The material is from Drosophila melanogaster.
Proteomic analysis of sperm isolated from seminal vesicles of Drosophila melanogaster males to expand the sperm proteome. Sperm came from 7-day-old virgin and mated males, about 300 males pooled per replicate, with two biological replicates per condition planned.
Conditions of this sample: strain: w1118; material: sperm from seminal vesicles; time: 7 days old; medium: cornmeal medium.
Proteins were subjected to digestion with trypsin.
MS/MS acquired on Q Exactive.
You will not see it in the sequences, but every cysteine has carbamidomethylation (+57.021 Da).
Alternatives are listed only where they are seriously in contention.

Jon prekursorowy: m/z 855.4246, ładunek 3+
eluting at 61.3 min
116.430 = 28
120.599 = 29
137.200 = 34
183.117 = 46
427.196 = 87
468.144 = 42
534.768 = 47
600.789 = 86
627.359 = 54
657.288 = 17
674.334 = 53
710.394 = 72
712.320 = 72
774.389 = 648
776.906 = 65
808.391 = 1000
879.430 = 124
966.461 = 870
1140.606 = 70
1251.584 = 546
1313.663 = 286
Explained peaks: [(808.391, "y8"), (879.430, "y9"), (966.461, "y10"), (1251.584, "y13"), (627.359, "b5"), (774.389, "b6"), (600.789, "b10(2+)"), (1313.663, "b11"), (674.334, "y14-NH3(2+)"), (710.394, "b6-CH4SO"), (534.768, "b9-H2O(2+)")]
Candidates: {"RQQLTM(+15.99)PSQNIGDISAPSFASSGR": 0.90}
Modifications: oxidation on M6; Formula: C106H174N34O38S; Mass error: +2.8 ppm; Bond coverage: 7 of 23; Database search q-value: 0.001; Neutral mass: 2563.252 Da